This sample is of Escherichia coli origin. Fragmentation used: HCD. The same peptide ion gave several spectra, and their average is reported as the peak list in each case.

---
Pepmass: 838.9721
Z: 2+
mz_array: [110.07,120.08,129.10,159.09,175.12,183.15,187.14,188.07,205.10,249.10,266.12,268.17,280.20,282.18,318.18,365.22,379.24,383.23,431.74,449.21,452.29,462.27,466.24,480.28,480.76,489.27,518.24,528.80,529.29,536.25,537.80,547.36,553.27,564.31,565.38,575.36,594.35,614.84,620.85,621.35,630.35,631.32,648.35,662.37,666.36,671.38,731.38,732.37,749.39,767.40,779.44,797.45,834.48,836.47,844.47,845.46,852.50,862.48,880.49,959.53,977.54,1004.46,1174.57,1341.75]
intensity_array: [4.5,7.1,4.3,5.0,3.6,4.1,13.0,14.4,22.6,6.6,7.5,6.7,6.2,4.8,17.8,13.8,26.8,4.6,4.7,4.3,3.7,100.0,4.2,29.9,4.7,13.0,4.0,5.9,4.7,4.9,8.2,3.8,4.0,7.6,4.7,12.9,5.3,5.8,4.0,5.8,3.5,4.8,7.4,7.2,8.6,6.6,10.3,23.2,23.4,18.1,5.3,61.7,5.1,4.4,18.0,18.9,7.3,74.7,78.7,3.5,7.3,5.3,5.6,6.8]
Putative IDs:
* QHSLSLTLPPLATIW | confident, 99%
Elemental formula: C79H125N19O21 | Theoretical neutral mass: 1675.9297 Da | Intensity explained: 61% | Bond coverage: 10 of 14
Peak annotations:
- y1+, 205.10
- y2+, 318.18
- y7+, 797.45
- b2+, 266.12
- b4+, 466.24
- b5+, 553.27
- b6+, 666.36
- b7+, 767.40
- b8+, 880.49
- b9+, 977.54
- b9++, 489.27
- b10++, 537.80
- y7-H2O+, 779.44
- b2-NH3+, 249.10
- b4-NH3+, 449.21
- b5-NH3+, 536.25
- b6-H2O+, 648.35
- b7-H2O+, 749.39
- b8-H2O+, 862.48
- b8-H2O++, 431.74
- b9-H2O+, 959.53
- b9-NH3++, 480.76
- b10-H2O++, 528.80
- b10-NH3++, 529.29
- b12-H2O++, 620.85
- b12-NH3++, 621.35
- b13-H2O+, 1341.75
- b13-H2O++, 671.38
- a8+, 852.50
- internal-PLA, 282.18
- internal-PPLA, 379.24
- internal-PLAT, 383.23
- internal-PPLAT, 480.28
- immonium H, 110.07
- immonium W, 159.09